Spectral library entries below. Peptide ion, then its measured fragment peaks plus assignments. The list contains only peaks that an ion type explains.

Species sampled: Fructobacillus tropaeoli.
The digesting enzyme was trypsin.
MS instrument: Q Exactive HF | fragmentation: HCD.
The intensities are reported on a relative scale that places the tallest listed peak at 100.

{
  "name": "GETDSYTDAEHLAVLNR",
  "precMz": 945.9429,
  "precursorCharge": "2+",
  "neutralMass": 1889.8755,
  "mz_values": [74.061,84.045,86.097,102.055,136.076,159.076,175.119,187.071,217.082,286.105,288.119,289.163,304.115,385.133,402.245,403.147,472.169,490.180,501.313,572.352,685.436],
  "intensity_values": [29.5,10.6,25.5,12.2,28.1,32.6,48.4,91.0,20.7,11.8,29.3,37.9,22.9,18.2,100.0,17.4,30.0,18.5,49.5,66.4,34.8],
  "annotation": ["immonium T","immonium E-H2O","immonium L/I","immonium E","immonium Y","a2","y1","b2","internal TD","internal TDS-H2O","b3","y2","internal TDS","b4-H2O","y3","b4","b5-H2O","b5","y4","y5","y6"]
}
Est. probability: 99%